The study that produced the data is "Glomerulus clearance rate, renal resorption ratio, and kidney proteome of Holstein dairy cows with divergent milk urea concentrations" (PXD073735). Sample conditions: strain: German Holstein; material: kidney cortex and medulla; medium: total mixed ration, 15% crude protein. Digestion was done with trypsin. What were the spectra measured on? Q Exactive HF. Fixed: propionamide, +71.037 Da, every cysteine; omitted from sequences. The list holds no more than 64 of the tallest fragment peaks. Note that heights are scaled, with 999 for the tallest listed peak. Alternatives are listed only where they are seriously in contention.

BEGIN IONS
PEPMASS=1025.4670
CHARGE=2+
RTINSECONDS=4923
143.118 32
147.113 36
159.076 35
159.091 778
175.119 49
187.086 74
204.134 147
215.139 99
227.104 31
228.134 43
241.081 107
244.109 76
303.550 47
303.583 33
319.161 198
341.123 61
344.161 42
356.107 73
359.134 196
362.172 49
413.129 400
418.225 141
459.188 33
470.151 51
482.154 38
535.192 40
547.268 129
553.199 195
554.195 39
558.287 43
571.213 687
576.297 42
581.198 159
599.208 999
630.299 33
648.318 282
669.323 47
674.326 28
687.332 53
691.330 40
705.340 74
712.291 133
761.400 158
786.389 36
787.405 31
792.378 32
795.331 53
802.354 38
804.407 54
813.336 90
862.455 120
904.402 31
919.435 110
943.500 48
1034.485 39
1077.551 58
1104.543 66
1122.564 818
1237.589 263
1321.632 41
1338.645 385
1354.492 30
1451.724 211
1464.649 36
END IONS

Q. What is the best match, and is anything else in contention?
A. (-17.03)-QEDGWLTDPYTLTEVDGK
Estimated confidence: 0.99

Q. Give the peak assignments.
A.
147.113,y1
159.091,imm(W)
204.134,y2
215.139,internal LT
241.081,b2
244.109,internal GW
319.161,y3
344.161,internal PYT-18
356.107,b3
359.134,internal DGW
362.172,internal PYT
413.129,b4
418.225,y4
547.268,y5
571.213,a5
576.297,internal PYTLT
581.198,b5-18
599.208,b5
648.318,y6
705.340,internal PYTLTE
712.291,b6
761.400,y7
795.331,b7-18
813.336,b7
862.455,y8
1104.543,y10-18
1122.564,y10
1237.589,y11
1338.645,y12
1451.724,y13

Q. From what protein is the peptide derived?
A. Carnosine dipeptidase 1 (CNDP1, F1MWP9), residues 140 to 157.